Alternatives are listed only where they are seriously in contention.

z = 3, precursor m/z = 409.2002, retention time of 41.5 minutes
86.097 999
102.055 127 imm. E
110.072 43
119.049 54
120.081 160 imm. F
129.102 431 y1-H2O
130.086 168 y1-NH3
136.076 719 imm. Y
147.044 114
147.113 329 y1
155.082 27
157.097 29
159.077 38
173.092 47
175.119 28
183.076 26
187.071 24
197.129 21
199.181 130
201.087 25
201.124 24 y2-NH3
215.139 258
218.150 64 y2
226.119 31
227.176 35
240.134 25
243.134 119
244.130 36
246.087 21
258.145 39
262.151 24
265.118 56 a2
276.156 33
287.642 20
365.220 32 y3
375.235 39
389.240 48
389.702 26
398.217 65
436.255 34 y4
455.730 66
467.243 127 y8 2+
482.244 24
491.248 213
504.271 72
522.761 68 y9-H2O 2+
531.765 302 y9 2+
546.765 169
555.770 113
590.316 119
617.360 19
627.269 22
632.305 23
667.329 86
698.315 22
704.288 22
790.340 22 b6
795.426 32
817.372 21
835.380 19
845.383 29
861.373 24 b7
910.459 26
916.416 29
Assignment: YERPEDAFAK - almost certain, 99%
Modified residues: none; Chemical formula: C55H80N14O18; Neutral mass: 1224.579 Da; Residues the ladder does not order: R3-D6

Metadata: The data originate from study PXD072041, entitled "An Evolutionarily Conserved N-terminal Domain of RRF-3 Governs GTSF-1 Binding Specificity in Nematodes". Species listed for the study: Caenorhabditis briggsae and Pristionchus pacificus. The study tests whether the nematode GTSF-1 binds the RNA-dependent RNA polymerase RRF-3, rather than PIWI, across nematode species, and maps the binding domain. Immunoprecipitation with mass spectrometry of GTSF-1 from gravid adult lysates of C. briggsae and P. pacificus was compared with rabbit IgG control pull-downs or gtsf-1 deletion animals, with 4 biological replicates. The sample: material: whole animals (gravid adults); genotype: wild type; treatment: IgG control (rabbit IgG); time: adult; extract: immunoprecipitation. The proteins underwent trypsin digestion. The measurements used Q Exactive Plus as the mass spectrometer and HCD for fragmentation.